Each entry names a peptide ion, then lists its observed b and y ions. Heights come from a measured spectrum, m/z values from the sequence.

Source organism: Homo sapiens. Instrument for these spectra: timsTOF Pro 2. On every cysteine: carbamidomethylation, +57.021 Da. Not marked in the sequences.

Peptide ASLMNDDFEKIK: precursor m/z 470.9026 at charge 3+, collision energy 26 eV
504.753, 761 <y8++> / 517.334, 483 <y4+> / 570.274, 999 <y9++> / 626.816, 843 <y10++> / 664.403, 614 <y5+> / 779.430, 704 <y6+> / 894.457, 753 <y7+> / 1008.500, 360 <y8+> /
1139.540, 491 <y9+>

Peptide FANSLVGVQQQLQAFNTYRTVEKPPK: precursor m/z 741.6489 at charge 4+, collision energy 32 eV
333.156, 326 <b3+> / 341.218, 362 <y3+> / 420.188, 47 <b4+> / 469.313, 182 <y4+> / 533.272, 308 <b5+> / 559.322, 315 <y9++> / 598.356, 124 <y5+> / 609.846, 169 <y10++> /
632.340, 173 <b6+> / 666.867, 250 <y11++> / 689.362, 214 <b7+> / 740.401, 457 <y12++> / 775.920, 257 <y13++> / 788.430, 117 <b8+> / 798.472, 216 <y7+> / 839.949, 500 <y14++> /
896.491, 999 <y15++> / 916.489, 119 <b9+> / 954.573, 198 <y8+> / 960.521, 207 <y16++> / 1024.550, 126 <y17++> / 1083.558, 90 <b19++> / 1088.579, 457 <y18++> / 1166.624, 175 <y20++> /
1172.606, 153 <b11+> / 1216.158, 146 <y21++> / 1285.690, 149 <b12+> / 1479.795, 20 <y12+>

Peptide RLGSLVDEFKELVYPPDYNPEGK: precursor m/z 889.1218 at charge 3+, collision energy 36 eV
430.230, 117 <y4+> / 435.738, 448 <b8++> / 508.738, 368 <y9++> / 527.330, 442 <b5+> / 544.273, 154 <y5+> / 573.319, 322 <b10++> / 590.269, 377 <y10++> / 626.398, 265 <b6+> /
637.841, 474 <b11++> / 694.383, 325 <b12++> / 696.346, 106 <y12++> / 707.336, 514 <y6+> / 741.425, 311 <b7+> / 743.917, 694 <b13++> / 760.867, 303 <y13++> / 824.914, 297 <y14++> /
825.448, 999 <b14++> / 870.468, 225 <b8+> / 873.975, 271 <b15++> / 898.449, 277 <y15++> / 919.416, 154 <y8+> / 962.970, 208 <y16++> / 980.015, 420 <b17++> / 1016.468, 771 <y9+> /
1017.536, 166 <b9+> / 1061.546, 462 <b18++> / 1118.568, 237 <b19++> / 1145.631, 214 <b10+> / 1179.532, 602 <y10+> / 1231.616, 137 <b21++> / 1274.674, 151 <b11+> / 1278.600, 128 <y11+> /
1391.684, 163 <y12+> / 1486.826, 183 <b13+> / 1520.727, 171 <y13+> / 1649.890, 146 <b14+>

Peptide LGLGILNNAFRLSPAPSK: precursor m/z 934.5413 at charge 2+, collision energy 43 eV
331.198, 952 <y3+> / 454.302, 999 <b5+> / 499.287, 556 <y5+> / 681.429, 584 <b7+> / 855.505, 999 <y8+> / 1002.573, 443 <y9+> / 1013.578, 613 <b10+> / 1187.653, 377 <y11+> /
1369.795, 226 <b13+> / 1414.780, 575 <y13+> / 1537.885, 236 <b15+>

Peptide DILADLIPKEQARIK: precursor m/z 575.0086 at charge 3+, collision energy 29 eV
229.118, 90 <b2+> / 342.202, 163 <b3+> / 372.722, 44 <y6++> / 413.239, 172 <b4+> / 416.298, 33 <y3+> / 436.769, 29 <y7++> / 485.296, 419 <y8++> / 487.335, 11 <y4+> /
528.266, 51 <b5+> / 541.838, 212 <y9++> / 598.380, 203 <y10++> / 615.394, 37 <y5+> / 618.845, 26 <b11++> / 641.350, 40 <b6+> / 655.893, 370 <y11++> / 691.412, 803 <y12++> /
744.436, 82 <y6+> / 747.954, 999 <y13++> / 754.435, 21 <b7+> / 788.956, 26 <b14++> / 804.496, 40 <y14++> / 872.531, 36 <y7+> / 969.584, 449 <y8+> / 1082.668, 30 <y9+> /
1108.625, 5 <b10+> / 1195.752, 24 <y10+> / 1236.683, 11 <b11+> / 1310.779, 6 <y11+>

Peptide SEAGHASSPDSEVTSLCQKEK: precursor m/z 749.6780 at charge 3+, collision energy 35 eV
404.250, 302 <y3+> / 482.199, 999 <b5+> / 497.255, 631 <y8++> / 513.710, 776 <b11++> / 553.237, 394 <b6+> / 578.231, 815 <b12++> / 640.269, 579 <b7+> / 678.289, 907 <b14++> /
692.340, 683 <y5+> / 727.301, 414 <b8+> / 805.424, 480 <y6+> / 824.353, 315 <b9+> / 847.899, 618 <y15++> / 858.362, 276 <b17++> / 892.456, 756 <y7+> / 922.392, 388 <b18++> /
939.380, 381 <b10+> / 951.947, 730 <y17++> / 993.503, 565 <y8+> / 1026.412, 204 <b11+> / 1092.572, 447 <y9+> / 1155.455, 59 <b12+> / 1254.523, 427 <b13+> / 1308.646, 348 <y11+> /
1355.571, 447 <b14+>

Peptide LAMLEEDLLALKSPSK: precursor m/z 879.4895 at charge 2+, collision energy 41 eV
316.169, 686 <b3+> / 331.198, 999 <y3+> / 418.230, 879 <y4+> / 429.253, 492 <b4+> / 546.325, 813 <y5+> / 558.296, 895 <b5+> / 659.409, 879 <y6+> / 687.338, 477 <b6+> /
730.446, 320 <y7+> / 802.365, 954 <b7+> / 843.530, 365 <y8+> / 915.449, 373 <b8+> / 956.614, 641 <y9+> / 1028.533, 201 <b9+> / 1071.641, 209 <y10+> / 1099.570, 589 <b10+> /
1200.683, 388 <y11+> / 1329.726, 425 <y12+> / 1442.810, 253 <y13+>

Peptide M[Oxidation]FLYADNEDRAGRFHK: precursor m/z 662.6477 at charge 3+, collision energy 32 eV
295.111, 376 <b2+> / 408.195, 582 <b3+> / 615.310, 494 <y10++> / 672.824, 594 <y11++> / 708.342, 922 <y12++> / 789.874, 770 <y13++> / 846.416, 999 <y14++> / 919.950, 235 <y15++>

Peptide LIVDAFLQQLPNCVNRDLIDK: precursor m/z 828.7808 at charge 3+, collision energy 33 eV
227.175, 463 <b2+> / 326.244, 540 <b3+> / 437.243, 591 <y7++> / 441.271, 560 <b4+> / 512.308, 389 <b5+> / 566.793, 571 <y9++> / 659.376, 505 <b6+> / 672.340, 346 <y11++> /
728.882, 583 <y12++> / 772.460, 202 <b7+> / 792.912, 334 <y13++> / 856.941, 187 <y14++> / 900.519, 225 <b8+> / 913.483, 280 <y15++> / 987.017, 494 <y16++> / 1022.536, 548 <y17++> /
1028.578, 327 <b9+> / 1080.049, 781 <y18++> / 1129.583, 999 <y19++> / 1141.662, 354 <b10+> / 1343.674, 214 <y11+>

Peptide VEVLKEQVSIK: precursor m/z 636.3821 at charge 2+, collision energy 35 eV
229.118, 458 <b2+> / 260.197, 377 <y2+> / 328.187, 761 <b3+> / 347.229, 370 <y3+> / 441.271, 999 <b4+> / 446.297, 318 <y4+> / 569.366, 178 <b5+> / 574.356, 465 <y5+> /
698.408, 248 <b6+> / 703.398, 915 <y6+> / 826.467, 234 <b7+> / 831.493, 573 <y7+> / 925.535, 105 <b8+> / 944.578, 810 <y8+> / 1012.567, 405 <b9+> / 1043.646, 213 <y9+> /
1125.651, 248 <b10+> / 1172.688, 108 <y10+>

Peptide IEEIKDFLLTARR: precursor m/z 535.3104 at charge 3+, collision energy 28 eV
243.134, 43 <b2+> / 372.177, 272 <b3+> / 438.774, 276 <y7++> / 496.288, 274 <y8++> / 503.305, 122 <y4+> / 560.335, 567 <y9++> / 613.356, 237 <b5+> / 616.389, 116 <y5+> /
616.877, 533 <y10++> / 637.356, 158 <b11++> / 681.399, 922 <y11++> / 715.406, 178 <b12++> / 728.383, 222 <b6+> / 729.473, 171 <y6+> / 745.920, 999 <y12++> / 875.451, 182 <b7+> /
876.541, 96 <y7+> / 988.535, 105 <b8+> / 991.568, 130 <y8+>